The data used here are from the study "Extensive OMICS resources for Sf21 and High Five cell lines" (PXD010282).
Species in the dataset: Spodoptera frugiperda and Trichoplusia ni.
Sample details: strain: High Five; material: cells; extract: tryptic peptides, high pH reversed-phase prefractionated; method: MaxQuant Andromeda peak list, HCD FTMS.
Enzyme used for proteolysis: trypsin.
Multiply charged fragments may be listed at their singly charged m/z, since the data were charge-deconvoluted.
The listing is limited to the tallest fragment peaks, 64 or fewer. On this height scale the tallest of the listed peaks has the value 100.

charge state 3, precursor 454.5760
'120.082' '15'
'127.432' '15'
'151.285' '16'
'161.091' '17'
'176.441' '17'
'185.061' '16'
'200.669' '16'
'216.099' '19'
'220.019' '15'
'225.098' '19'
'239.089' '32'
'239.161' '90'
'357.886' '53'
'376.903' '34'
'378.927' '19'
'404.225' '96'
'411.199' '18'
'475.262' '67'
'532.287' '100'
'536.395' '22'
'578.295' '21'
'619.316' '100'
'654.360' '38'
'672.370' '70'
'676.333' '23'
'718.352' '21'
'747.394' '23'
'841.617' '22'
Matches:
#1 IRDVSTASGAASAR (very likely)
Modifications: none; Formula: C54H96N20O21; Calculated mass: 1360.7059 Da; Error: +0.2 ppm; Explained intensity: 48%; Cleavages seen: 5 of 13; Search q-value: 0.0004; Species: Trichoplusia ni; Neutral mass: 1360.706 Da; Residues whose order the peaks leave open: I1-T6, A11-R14
Matched peaks: 216.099 internal ASG, 404.225 y4, 475.262 y5, 532.287 y6, 619.316 y7, 654.360 b6-H2O, 672.370 b6